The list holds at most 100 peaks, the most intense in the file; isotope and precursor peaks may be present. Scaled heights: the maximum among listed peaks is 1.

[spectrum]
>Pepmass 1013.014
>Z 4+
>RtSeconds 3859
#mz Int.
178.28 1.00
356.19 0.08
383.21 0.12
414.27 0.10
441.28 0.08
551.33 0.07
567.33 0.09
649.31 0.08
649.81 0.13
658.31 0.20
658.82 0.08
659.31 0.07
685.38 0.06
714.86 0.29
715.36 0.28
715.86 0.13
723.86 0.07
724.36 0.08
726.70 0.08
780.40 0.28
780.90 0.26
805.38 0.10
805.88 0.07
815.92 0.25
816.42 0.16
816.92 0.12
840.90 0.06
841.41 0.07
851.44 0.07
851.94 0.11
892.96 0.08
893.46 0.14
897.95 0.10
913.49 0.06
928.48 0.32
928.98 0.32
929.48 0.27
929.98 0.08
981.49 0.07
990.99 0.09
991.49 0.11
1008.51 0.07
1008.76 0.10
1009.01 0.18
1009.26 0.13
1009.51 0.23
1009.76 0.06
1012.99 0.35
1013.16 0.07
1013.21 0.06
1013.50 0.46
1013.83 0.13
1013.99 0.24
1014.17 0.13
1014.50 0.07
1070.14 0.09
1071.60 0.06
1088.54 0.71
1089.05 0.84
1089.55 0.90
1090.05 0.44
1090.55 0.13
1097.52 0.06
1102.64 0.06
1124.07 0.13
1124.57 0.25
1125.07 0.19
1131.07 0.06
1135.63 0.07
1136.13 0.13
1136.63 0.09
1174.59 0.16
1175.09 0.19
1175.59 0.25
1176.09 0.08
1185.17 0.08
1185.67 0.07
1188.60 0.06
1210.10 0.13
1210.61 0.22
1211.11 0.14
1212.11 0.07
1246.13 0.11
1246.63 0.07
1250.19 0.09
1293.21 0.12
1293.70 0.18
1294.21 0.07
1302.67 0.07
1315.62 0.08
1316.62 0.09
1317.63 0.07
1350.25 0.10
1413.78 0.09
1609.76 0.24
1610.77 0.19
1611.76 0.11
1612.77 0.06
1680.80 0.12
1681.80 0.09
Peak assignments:
m/z 414.27: y4
m/z 551.33: y5 +H
m/z 1097.52: y9
m/z 1609.76: y14
m/z 805.38: y14++
m/z 1680.80: y15 +A
m/z 840.90: y15++
m/z 1088.54: y19++
m/z 1124.07: y20++ +A
m/z 1174.59: y21++ +T
m/z 1210.10: y22++ +A
m/z 356.19: b4
m/z 1315.62: b13-H2O
m/z 1008.51: p-H2O++++
m/z 1008.76: p-NH3++++
m/z 383.21: PVW internal
m/z 567.33: PVWIA internal
m/z 805.88: y14++ iso1
m/z 841.41: y15++ iso1
m/z 1009.01: p-NH3++++ iso1
m/z 1009.26: p-NH3++++ iso2
m/z 1009.51: p-NH3++++ iso3
m/z 1089.05: y19++ iso1
m/z 1089.55: y19++ iso2
m/z 1090.05: y19++ iso3
m/z 1124.57: y20++ iso1
m/z 1125.07: y20++ iso2
m/z 1175.09: y21++ iso1
m/z 1175.59: y21++ iso2
m/z 1176.09: y21++ iso3
m/z 1210.61: y22++ iso1
m/z 1211.11: y22++ iso2
m/z 1316.62: b13-H2O iso1
m/z 1317.63: b13-H2O iso2
m/z 1610.77: y14 iso1
m/z 1611.76: y14 iso2
m/z 1612.77: y14 iso3
m/z 1681.80: y15 iso1
Putative peptide: LANGIADDM(ox)LTTTLLAATAPVWIAPAMNVHMYDHPAVK (0.90)
PTMs: oxidation on M9
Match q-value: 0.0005
From protein: Coenzyme A biosynthesis bifunctional protein CoaBC (coaBC, O35033)
Precursor neutral mass: 4048.027 Da

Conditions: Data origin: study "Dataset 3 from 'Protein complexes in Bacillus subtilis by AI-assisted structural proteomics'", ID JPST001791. Sample organism: Bacillus subtilis subsp. subtilis str. 168. Sample details: strain: 168; material: cells, soluble proteome; treatment: in-cell crosslinking with DSSO; extract: crosslinked peptides enriched by cation exchange and size exclusion chromatography. Digestion was done with trypsin. The instrument in this experiment was Orbitrap Fusion Lumos.